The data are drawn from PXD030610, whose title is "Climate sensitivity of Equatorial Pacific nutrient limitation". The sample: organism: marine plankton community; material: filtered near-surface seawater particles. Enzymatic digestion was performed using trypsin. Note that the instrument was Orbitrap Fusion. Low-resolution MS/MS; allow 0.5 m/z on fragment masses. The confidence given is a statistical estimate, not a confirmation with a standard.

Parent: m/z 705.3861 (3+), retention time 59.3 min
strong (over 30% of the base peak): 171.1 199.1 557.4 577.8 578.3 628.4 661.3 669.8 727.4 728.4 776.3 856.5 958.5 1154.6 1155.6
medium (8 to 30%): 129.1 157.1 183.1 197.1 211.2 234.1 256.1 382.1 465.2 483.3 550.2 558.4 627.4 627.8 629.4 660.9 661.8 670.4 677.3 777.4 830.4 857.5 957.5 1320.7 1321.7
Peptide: VVGEDYLPLGNTEVAPIISK
How sure: 90%
Other candidates: nothing close
Formula: C96H156N22O31
Calculated mass: 2113.1307 Da
Explained intensity: 56%
Cleavages seen: 9 of 19
Observed mass: 2113.136 Da
Order taken from the database: E4-L7, P8-N11, P16-I18, S19-K20
Peak identities: 129.1 [y1-H2O] | 171.1 [a2] | 199.1 [b2] | 234.1 [y2] | 256.1 [b3] | 557.4 [y5] | 558.4 [y5 13C] | 628.4 [y6] | 629.4 [y6 13C] | 660.9 [y13-H2O++] | 669.8 [y13++] | 727.4 [y7] | 728.4 [y7 13C] | 776.3 [b7] | 777.4 [b7 13C] | 856.5 [y8] | 857.5 [y8 13C] | 957.5 [y9] | 958.5 [y18++] | 1320.7 [y13-H2O] | 1321.7 [y13-NH3]